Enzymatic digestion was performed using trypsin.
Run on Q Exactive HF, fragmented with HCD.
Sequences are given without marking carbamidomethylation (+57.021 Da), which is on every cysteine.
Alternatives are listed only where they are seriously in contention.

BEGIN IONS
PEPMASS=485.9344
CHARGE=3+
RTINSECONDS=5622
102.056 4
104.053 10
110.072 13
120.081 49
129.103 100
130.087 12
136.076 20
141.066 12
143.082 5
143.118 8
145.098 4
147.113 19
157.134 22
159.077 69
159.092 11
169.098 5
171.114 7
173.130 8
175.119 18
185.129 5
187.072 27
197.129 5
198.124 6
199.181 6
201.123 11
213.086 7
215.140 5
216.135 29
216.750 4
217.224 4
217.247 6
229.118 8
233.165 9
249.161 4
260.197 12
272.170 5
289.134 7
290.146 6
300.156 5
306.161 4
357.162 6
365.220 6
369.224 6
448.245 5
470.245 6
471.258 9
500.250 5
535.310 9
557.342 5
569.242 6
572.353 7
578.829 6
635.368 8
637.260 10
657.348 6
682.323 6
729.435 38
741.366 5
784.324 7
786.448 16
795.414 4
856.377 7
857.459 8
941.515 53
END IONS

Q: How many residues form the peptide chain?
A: Number of residues: 13.

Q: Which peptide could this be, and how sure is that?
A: DALSKPDPCVILK, high, 99%

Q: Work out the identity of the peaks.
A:
129.103	y1-18
130.087	y1-17
147.113	y1
159.077	a2
187.072	b2
260.197	y2
300.156	b3
357.162	int PCV
365.220	y6^2
470.245	int PCVI
471.258	y8^2
535.310	y9^2
569.242	int PDPCV
578.829	y10^2
635.368	y11^2
682.323	int PDPCVI
729.435	y6
941.515	y8